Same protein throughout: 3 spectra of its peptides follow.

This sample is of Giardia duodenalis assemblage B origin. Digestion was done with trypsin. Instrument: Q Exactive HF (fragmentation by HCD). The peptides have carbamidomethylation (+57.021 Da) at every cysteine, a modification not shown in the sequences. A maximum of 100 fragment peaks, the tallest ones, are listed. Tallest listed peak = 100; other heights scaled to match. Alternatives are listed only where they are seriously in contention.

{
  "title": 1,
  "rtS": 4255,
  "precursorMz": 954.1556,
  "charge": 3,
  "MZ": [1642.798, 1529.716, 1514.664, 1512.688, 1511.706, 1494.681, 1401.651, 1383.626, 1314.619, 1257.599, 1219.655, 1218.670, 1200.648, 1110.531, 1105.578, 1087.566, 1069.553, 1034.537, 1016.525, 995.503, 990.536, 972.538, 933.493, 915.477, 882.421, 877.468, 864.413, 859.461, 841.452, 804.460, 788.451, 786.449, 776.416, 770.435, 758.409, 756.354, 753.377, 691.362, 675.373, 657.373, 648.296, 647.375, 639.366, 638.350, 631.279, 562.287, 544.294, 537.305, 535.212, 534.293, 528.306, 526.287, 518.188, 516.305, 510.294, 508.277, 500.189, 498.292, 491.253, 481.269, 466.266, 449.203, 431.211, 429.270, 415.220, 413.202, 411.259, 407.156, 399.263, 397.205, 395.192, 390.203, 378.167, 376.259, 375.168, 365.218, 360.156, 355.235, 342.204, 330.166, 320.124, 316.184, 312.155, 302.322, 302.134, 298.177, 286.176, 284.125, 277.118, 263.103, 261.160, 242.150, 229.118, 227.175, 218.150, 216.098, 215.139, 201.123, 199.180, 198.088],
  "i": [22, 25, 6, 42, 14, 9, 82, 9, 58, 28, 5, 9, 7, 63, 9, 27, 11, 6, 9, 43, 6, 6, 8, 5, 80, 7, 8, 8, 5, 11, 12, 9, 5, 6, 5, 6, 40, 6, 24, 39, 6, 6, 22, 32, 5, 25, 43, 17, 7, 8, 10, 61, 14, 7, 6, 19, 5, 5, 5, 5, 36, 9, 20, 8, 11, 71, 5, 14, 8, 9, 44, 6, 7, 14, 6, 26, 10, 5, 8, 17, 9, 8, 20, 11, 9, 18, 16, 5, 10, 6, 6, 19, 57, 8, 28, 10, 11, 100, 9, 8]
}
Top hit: DITTLLFETALIQSGFDIEDTATFAK [secure, 99%]
Ion assignments: 198.088 is internal QS-H2O, 199.180 is internal LL-CO, 201.123 is a2, 215.139 is internal IT, 216.098 is internal QS, 218.150 is y2, 227.175 is internal LL, 229.118 is b2, 242.150 is internal IQ, 261.160 is internal LF, 263.103 is internal FD, 277.118 is internal FE, 284.125 is internal ETA-H2O, 286.176 is internal TAL, 298.177 is internal ITT-H2O, 302.134 is internal ETA, 312.155 is b3-H2O, 316.184 is internal ITT, 320.124 is internal GFD, 330.166 is b3, 355.235 is internal LIQ, 360.156 is internal FET-H2O, 365.218 is y3, 378.167 is internal FET, 390.203 is internal LFE, 399.263 is internal TALI, 407.156 is internal SGFD, 413.202 is b4-H2O, 415.220 is internal ETAL, 429.270 is internal ITTL, 431.211 is b4, 449.203 is internal FETA, 466.266 is y4, 491.253 is internal LFET, 516.305 is a5, 526.287 is b5-H2O, 537.305 is y5, 544.294 is b5, 638.350 is y6, 639.366 is b6-H2O, 753.377 is y7, 756.354 is y14-H2O++, 864.413 is y8-H2O, 882.421 is y8, 915.477 is b8-H2O, 933.493 is b8, 995.503 is y9, 1016.525 is b9-H2O, 1034.537 is b9, 1087.566 is b10-H2O, 1105.578 is b10, 1110.531 is y10, 1200.648 is b11-H2O, 1218.670 is b11, 1257.599 is y11, 1314.619 is y12, 1401.651 is y13, 1511.706 is y14-H2O, 1512.688 is y14-NH3, 1529.716 is y14, 1642.798 is y15

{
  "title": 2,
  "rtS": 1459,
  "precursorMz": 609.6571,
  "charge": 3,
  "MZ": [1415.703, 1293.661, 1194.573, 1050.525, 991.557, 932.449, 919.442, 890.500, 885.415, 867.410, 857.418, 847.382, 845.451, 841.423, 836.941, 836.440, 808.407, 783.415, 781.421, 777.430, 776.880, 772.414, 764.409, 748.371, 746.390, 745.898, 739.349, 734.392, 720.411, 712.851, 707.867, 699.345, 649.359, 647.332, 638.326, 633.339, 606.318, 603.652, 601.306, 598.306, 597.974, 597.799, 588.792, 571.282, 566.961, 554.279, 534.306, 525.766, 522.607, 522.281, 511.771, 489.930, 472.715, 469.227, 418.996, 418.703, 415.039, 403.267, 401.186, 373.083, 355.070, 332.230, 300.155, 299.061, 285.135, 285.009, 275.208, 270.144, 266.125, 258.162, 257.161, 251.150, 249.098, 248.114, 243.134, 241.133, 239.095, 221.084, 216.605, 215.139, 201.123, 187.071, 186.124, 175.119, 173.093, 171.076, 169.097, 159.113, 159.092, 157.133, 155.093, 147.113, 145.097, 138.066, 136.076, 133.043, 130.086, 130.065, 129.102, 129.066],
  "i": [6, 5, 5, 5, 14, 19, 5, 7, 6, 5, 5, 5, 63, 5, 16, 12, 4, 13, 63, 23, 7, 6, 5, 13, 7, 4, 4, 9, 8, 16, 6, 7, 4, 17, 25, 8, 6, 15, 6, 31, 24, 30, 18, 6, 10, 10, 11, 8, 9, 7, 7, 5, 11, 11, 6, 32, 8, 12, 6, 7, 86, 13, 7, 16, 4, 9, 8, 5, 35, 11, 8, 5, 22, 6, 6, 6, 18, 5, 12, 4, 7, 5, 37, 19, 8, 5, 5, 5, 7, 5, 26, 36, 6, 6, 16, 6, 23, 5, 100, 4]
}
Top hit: HQALRDDTLGSVMAGKK [secure, 99%]
Ion assignments: 129.066 is internal AG, 129.102 is y1-H2O, 130.086 is y1-NH3, 147.113 is y1, 186.124 is internal GK, 215.139 is internal TL, 248.114 is b2-H2O, 249.098 is b2-NH3, 257.161 is internal AGK, 266.125 is b2, 275.208 is y2, 332.230 is y3, 403.267 is y4, 418.703 is b7++, 469.227 is b8++, 525.766 is b9++, 534.306 is y5, 554.279 is b10++, 588.792 is b11-H2O++, 597.799 is b11++, 598.306 is b11++ isotope, 603.652 is precursor-H2O+++, 638.326 is b12-H2O++, 647.332 is b12++, 712.851 is b13++, 720.411 is y7, 745.898 is y14++, 748.371 is b14++, 772.414 is y15-H2O++, 776.880 is b15++, 777.430 is y8, 781.421 is y15++, 836.440 is y16-H2O++, 836.941 is y16-NH3++, 845.451 is y16++, 890.500 is y9, 919.442 is b8-H2O, 991.557 is y10, 1050.525 is b9, 1194.573 is b11, 1293.661 is b12

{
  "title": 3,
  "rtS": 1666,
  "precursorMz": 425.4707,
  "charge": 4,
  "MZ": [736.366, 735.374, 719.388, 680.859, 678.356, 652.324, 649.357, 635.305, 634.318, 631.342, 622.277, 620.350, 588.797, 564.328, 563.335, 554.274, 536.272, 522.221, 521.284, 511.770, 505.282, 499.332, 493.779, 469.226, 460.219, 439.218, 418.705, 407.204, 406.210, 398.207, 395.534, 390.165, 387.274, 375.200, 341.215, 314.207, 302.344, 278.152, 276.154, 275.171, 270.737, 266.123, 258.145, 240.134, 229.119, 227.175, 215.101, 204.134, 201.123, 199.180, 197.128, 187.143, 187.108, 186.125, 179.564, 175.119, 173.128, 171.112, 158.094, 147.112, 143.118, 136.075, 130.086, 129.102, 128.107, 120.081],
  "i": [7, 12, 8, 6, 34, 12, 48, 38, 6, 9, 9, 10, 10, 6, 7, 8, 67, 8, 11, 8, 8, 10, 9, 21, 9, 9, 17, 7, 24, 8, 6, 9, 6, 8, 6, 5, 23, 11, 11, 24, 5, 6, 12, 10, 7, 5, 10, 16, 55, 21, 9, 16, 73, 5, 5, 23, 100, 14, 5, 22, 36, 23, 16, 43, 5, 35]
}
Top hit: HQALRDDTLGSVMAGK [secure, 99%]
Ion assignments: 129.102 is y1-H2O, 130.086 is y1-NH3, 147.112 is y1, 186.125 is y2-H2O, 187.108 is y2-NH3, 204.134 is y2, 258.145 is y3-NH3, 266.123 is b2, 275.171 is y3, 406.210 is y4, 418.705 is b7++, 460.219 is b8-H2O++, 469.226 is b8++, 505.282 is y5, 554.274 is b10++, 588.797 is b11-H2O++

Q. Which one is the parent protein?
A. Heat shock protein HSP 90-alpha (QR46_2446, A0A132NU17).

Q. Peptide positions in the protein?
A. HQALRDDTLGSVMAGK (271-286), HQALRDDTLGSVMAGKK (271-287), DITTLLFETALIQSGFDIEDTATFAK (316-341).

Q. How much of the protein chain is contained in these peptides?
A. They cover 43 of 379 residues (11%).